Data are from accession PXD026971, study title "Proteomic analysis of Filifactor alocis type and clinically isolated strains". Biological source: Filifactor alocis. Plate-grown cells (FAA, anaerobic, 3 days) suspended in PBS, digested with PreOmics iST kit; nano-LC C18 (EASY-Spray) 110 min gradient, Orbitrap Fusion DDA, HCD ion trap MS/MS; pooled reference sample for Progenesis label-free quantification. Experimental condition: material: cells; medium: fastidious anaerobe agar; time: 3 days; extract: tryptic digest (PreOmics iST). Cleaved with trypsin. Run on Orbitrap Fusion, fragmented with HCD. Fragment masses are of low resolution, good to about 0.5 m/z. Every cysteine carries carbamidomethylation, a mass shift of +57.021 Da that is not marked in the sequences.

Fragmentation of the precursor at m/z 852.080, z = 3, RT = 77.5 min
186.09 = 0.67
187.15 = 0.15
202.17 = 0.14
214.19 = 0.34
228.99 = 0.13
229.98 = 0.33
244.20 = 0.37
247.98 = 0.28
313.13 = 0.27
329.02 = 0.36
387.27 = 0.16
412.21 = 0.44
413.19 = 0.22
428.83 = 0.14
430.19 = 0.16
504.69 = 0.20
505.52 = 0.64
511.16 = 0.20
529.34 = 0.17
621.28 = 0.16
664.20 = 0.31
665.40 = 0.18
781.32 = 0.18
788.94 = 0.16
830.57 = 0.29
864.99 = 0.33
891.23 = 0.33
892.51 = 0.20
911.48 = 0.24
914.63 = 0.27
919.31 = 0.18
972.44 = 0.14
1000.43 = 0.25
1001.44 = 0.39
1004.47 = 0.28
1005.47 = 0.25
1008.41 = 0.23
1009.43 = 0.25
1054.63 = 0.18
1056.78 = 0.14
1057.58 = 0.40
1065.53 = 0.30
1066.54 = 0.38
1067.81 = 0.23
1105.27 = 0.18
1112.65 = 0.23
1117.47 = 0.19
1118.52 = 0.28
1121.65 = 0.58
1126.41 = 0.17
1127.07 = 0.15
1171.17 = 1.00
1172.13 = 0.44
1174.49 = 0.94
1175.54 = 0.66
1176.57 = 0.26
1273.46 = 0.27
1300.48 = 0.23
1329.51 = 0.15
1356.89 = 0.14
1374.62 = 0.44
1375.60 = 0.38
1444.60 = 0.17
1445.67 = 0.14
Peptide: NVVELGDVHFDSHGEANLFTEPK
Chance of being right: 0.99
Mods: none; Formula: C113H168N30O38; Theoretical neutral mass: 2553.2136 Da; Bonds covered: 11 of 22; Protein match: Desulfoferrodoxin ferrous iron-binding domain protein (HMPREF0389_00796, D6GQ21); Taxon: Filifactor alocis; Precursor neutral mass: 2553.218 Da; Order not fixed by the main ion series: N1-V2, E4-L5, H9-F10, S12-E15, A16-L18, F19-E21, P22-K23
Peaks accounted for: 186.09 a2, 214.19 b2, 244.20 y2, 313.13 b3, 621.28 y5, 781.32 y21+++, 864.99 y15++, 914.63 y16++, 919.31 y8, 972.44 y17++, 1000.43 y18++, 1112.65 y20-H2O++, 1121.65 y20++, 1171.17 y21++, 1329.51 y12, 1444.60 y13, 1445.67 y13 isotope